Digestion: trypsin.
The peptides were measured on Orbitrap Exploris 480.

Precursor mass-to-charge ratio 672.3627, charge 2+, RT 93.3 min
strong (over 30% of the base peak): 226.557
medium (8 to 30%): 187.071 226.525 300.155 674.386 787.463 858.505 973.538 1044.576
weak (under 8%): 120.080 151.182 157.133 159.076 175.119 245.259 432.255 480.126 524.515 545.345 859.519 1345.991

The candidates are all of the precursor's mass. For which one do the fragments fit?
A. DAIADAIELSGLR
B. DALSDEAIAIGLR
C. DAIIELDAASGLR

A: DAIADAIELSGLR. Matched b and y ion counts: 10 for A, 4 for B and 5 for C.

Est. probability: 99%
What each peak is: a2 (159.076), y1 (175.119), b2 (187.071), b3 (300.155), y4 (432.255), y5 (545.345), y6 (674.386), y7 (787.463), y8 (858.505), y9 (973.538), y10 (1044.576)